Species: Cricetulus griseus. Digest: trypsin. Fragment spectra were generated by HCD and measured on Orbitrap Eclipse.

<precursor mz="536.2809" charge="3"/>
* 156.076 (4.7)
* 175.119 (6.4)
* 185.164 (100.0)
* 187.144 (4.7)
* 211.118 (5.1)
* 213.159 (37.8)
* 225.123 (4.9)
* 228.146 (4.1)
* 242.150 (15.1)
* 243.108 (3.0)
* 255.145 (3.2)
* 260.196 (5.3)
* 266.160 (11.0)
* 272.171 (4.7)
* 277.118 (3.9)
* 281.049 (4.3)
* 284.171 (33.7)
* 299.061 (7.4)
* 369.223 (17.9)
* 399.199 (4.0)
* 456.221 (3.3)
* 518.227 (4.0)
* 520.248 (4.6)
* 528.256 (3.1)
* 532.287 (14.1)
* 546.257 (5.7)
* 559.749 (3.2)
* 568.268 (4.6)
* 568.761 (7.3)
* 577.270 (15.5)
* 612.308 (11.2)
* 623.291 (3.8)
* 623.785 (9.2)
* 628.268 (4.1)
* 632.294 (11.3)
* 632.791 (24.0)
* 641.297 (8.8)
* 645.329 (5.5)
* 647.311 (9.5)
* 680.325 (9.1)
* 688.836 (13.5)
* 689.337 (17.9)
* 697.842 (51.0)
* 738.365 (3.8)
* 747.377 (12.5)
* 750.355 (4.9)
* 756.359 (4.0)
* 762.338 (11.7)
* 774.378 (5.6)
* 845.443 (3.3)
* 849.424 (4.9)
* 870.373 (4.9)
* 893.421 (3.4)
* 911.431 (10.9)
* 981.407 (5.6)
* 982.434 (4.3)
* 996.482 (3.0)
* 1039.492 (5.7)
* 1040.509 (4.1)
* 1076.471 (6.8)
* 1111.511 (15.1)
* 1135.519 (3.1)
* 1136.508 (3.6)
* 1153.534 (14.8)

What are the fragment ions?
284.171 → y2
399.199 → y3
645.329 → y5
774.378 → y6
911.431 → y7
456.221 → y7++
1039.492 → y9
520.248 → y9++
1153.534 → y10
577.270 → y10++
641.297 → y11++
697.842 → y12++
747.377 → y13++
213.159 → b2
266.160 → y2-H2O
528.256 → y4-H2O
756.359 → y6-H2O
893.421 → y7-H2O
1135.519 → y10-H2O
1136.508 → y10-NH3
568.268 → y10-H2O++
568.761 → y10-NH3++
632.294 → y11-H2O++
632.791 → y11-NH3++
688.836 → y12-H2O++
689.337 → y12-NH3++
738.365 → y13-H2O++
185.164 → a2
242.150 → int LQ
243.108 → int QN

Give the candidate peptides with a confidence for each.
- LVLQNGAHEVFDHK: firm, 99%

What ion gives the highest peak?
You are looking at a2 at m/z 185.164, which corresponds to the first 2 residues (LV), charge 1+, minus CO.

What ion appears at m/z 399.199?
What appears at m/z 399.199 is y3, namely the last 3 residues (DHK), charge 1+.

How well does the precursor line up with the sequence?
Calc. m/z 536.2827, error -3.4 ppm.

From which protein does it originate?
Quinone oxidoreductase (Cryz, A0A061INT9), residues 188 to 201 (not unique: other genes encoding it, 1).